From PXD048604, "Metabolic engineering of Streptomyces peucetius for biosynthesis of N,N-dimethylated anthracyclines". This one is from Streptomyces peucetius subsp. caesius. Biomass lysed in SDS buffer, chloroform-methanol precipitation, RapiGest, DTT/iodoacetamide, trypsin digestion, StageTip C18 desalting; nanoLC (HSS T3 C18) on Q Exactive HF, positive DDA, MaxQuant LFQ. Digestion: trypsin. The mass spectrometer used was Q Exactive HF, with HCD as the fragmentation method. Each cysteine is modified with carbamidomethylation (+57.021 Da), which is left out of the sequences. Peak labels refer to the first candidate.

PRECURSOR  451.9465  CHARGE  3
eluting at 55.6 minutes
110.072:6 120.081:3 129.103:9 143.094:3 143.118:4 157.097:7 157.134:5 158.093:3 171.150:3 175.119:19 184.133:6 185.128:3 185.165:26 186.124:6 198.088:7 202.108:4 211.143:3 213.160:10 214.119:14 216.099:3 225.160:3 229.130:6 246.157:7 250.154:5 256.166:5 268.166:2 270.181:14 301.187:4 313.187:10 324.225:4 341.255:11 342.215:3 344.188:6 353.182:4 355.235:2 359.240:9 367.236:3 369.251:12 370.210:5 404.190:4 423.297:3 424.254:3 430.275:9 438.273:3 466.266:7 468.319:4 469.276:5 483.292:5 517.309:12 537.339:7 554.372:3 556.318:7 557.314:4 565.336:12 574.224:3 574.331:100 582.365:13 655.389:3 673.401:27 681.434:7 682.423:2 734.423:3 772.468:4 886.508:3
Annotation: [(175.119, "y1 +R"), (246.157, "y2 +A"), (359.240, "y3 +I"), (430.275, "y4 +A"), (517.309, "y5 +S"), (574.331, "y6 +G"), (673.401, "y7 +V"), (772.468, "y8 +V"), (886.508, "y9 +N"), (213.160, "b2 +VL"), (270.181, "b3 +G"), (369.251, "b4 +V"), (468.319, "b5 +V"), (582.365, "b6 +N"), (681.434, "b7 +V"), (158.093, "y1-NH3"), (229.130, "y2-NH3"), (342.215, "y3-NH3"), (250.154, "y5-H2O(2+)"), (556.318, "y6-H2O"), (655.389, "y7-H2O"), (565.336, "b6-NH3"), (185.165, "a2"), (341.255, "a4"), (129.103, "int. GV-CO"), (157.097, "int. GV"), (157.134, "int. AI-CO"), (185.128, "int. AI"), (186.124, "int. VN-CO"), (198.088, "int. GSA-H2O"), (214.119, "int. VN"), (216.099, "int. GSA"), (256.166, "int. GVV"), (313.187, "int. VVN"), (370.210, "int. GVVN")]
Proposed sequence: VLGVVNVVGSAIAR
ID confidence: 99%
Mass error: +2.7 ppm; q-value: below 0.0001; From protein: Glutamine--fructose-6-phosphate aminotransferase [isomerizing] (glmS, A0ABY6I5J6); Protein positions: 371-384